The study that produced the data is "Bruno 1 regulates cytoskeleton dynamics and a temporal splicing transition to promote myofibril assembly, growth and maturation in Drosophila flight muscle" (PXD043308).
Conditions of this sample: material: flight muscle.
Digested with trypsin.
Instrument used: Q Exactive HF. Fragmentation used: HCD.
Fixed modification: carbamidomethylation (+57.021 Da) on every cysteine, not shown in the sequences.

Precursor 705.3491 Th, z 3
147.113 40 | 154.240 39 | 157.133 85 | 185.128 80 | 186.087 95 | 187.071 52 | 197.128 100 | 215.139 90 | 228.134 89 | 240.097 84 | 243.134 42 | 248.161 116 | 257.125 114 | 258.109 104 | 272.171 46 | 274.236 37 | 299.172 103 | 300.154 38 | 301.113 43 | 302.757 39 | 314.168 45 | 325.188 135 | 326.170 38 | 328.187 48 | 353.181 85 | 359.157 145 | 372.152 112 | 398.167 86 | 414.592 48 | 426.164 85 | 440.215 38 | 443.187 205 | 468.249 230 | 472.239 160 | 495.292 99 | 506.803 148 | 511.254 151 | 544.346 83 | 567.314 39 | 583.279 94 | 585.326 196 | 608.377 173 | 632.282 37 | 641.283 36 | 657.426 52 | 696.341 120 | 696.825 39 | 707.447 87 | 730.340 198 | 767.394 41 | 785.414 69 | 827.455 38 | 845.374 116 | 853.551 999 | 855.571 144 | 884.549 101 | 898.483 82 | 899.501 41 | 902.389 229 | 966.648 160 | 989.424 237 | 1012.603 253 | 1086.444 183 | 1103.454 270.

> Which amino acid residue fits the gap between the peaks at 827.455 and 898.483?
Difference 71.028, in line with alanine (A) (residue mass 71.037).

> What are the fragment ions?
147.113 = y(1), 248.161 = y(2), 468.249 = y(4), 583.279 = y(5), 730.340 = y(6), 845.374 = y(7), 902.389 = y(8), 989.424 = y(9), 1103.454 = y(10), 215.139 = b(2), 472.239 = b(4), 585.326 = b(5), 827.455 = b(7), 898.483 = b(8), 443.187 = y(8)-NH3^2, 1086.444 = y(10)-NH3, 197.128 = b(2)-H2O, 326.170 = b(3)-H2O, 567.314 = b(5)-H2O, 299.172 = int AIN, 359.157 = int TEQ

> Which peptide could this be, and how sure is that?
ITEQLIEAINSGDFDGYTK
Confidence: 0.99

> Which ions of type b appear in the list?
b2, b4, b5, b7 and b8.

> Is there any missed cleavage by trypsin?
Count: 0.

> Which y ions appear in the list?
y1, y2, y4, y5, y6, y7, y8, y9 and y10.